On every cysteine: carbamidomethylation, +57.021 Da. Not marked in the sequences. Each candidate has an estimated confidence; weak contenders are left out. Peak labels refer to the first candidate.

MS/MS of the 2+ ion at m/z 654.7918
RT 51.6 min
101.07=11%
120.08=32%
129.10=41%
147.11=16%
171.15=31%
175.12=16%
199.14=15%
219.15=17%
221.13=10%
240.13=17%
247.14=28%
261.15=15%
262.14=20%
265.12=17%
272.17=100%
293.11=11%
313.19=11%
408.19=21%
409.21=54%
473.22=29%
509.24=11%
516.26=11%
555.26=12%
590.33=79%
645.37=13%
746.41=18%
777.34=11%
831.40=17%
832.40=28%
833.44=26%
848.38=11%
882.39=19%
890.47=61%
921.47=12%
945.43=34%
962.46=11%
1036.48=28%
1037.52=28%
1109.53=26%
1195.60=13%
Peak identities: 129.10 [y1-H2O], 147.11 [y1], 265.12 [a2], 293.11 [b2], 473.22 [y8++], 777.34 [y6], 848.38 [y7], 945.43 [y8]
Candidates: {"EYAPAGEEWEK": "90%"}
Modifications: none | Precursor mass error: +1.6 ppm | Matched intensity: 17% | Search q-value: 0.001 | Taxon: Bacteroides intestinalis | Order taken from the database: E1-Y2, G6-E10
Another precursor seems to contribute: IGTFGSTTAQAVR (2+), giving 175.12 [y1], 645.37 [y6], 746.41 [y7], 833.44 [y8], 890.47 [y9], 1195.60 [y12]

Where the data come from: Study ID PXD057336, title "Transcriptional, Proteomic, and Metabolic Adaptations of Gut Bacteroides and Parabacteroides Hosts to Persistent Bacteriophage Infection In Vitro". Protease used: trypsin. Precursors were fragmented using HCD; instrument: Orbitrap Exploris 480.